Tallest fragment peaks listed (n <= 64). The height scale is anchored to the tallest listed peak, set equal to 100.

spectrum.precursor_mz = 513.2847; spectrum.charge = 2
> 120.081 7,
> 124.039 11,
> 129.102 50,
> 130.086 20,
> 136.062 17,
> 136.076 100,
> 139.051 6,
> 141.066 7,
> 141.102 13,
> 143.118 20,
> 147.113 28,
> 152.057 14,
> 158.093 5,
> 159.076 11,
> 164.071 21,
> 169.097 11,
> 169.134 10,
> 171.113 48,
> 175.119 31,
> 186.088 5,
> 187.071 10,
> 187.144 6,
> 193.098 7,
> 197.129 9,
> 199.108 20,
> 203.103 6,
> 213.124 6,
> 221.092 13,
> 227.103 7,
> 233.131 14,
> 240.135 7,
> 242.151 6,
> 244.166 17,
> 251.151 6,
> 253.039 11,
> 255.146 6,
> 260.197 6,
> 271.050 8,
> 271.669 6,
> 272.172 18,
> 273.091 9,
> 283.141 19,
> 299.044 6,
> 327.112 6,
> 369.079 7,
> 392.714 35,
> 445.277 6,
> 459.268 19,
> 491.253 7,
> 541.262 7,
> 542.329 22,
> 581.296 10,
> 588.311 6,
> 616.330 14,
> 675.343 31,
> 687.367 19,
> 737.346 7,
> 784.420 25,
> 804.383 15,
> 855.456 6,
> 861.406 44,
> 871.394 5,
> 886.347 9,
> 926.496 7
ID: VAAPAATEAPK
ID confidence: 99%
Formula: C45H76N12O15
Error: -0.5 ppm
Explained intensity: 32%
Cleavages seen: 7 of 10
Protein: Spliceosome associated factor 3, U4/U6 recycling protein (SART3, Q15020)
Location: 940-950
Residues the ladder does not order: A6-A9
Labelled peaks: 129.102: y1-H2O, 130.086: y1-NH3, 143.118: a2, 147.113: y1, 171.113: b2, 240.135: int(AAP), 242.151: b3, 244.166: y2, 392.714: y8(2+), 541.262: int(PAATEA), 616.330: y6, 687.367: y7, 784.420: y8, 855.456: y9, 926.496: y10

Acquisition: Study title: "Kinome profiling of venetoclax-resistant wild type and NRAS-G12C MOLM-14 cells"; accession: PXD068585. The sample was taken from Homo sapiens. Cell lysates (1 mg protein) enriched on multiplexed kinase inhibitor beads, eluted, reduced/alkylated, trypsin digested, C18 desalted; 120-min C18 nanoLC gradient, Orbitrap DDA (HCD, 20 dependent scans). Recorded for this sample: strain: MOLM-14; material: cells; genotype: NRAS G12C; extract: multiplexed kinase inhibitor bead enrichment. Peptides were produced with trypsin as the protease. Measured on Q Exactive HF (HCD).